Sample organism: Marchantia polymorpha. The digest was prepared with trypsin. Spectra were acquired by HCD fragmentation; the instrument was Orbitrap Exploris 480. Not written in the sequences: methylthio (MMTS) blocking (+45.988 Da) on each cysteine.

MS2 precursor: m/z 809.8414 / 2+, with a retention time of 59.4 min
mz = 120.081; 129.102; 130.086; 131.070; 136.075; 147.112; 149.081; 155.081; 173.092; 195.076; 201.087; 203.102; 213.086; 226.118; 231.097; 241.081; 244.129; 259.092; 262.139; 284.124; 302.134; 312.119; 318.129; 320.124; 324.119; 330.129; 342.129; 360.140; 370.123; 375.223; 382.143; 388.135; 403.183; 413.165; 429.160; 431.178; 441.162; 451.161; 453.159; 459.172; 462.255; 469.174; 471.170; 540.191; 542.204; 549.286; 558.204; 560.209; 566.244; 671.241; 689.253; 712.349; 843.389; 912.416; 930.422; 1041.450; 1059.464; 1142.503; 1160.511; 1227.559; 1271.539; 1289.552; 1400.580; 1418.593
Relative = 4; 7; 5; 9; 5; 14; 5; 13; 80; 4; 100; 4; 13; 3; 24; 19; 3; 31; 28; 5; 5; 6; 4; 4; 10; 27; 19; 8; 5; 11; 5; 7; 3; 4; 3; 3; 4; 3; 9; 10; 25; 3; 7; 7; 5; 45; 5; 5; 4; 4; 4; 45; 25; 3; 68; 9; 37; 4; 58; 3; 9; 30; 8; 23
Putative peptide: AEEETESMYSSIDK
Certainty: secure, 99%
Alternative assignments: none close
Modified residues: none
Calculated monoisotopic mass: 1617.6716 Da
Matched intensity: 88%
Bond coverage: 12 of 13
Identified fragments: b2 (201.09) | a2 (173.09) | y8 (930.42) | y10 (1160.51) | y6 (712.35) | y5 (549.29) | y9 (1059.46) | EE internal (259.09) | y11 (1289.55) | y2 (262.14) | b3 (330.13) | y4 (462.26) | y7 (843.39) | ET internal (231.10) | y12 (1418.59) | EE-H2O internal (241.08) | EET-H2O internal (342.13) | y1 (147.11) | ET-H2O internal (213.09) | y3 (375.22) | b4 (459.17) | y11-H2O (1271.54) | y9-H2O (1041.45) | EET internal (360.14) | y12-H2O (1400.58) | y1-H2O (129.10) | EEE internal (388.14) | b3-H2O (312.12) | a3 (302.13) | EEE-H2O internal (370.12) | b5-H2O (542.20) | y1-NH3 (130.09) | imm Y (136.08) | SMY internal (382.14) | ET-CO internal (203.10) | TES internal (318.13) | y10-H2O (1142.50) | b4-H2O (441.16) | y2-H2O (244.13) | y8-H2O (912.42) | a4 (431.18) | SMYS internal (469.17) | SSID internal (403.18)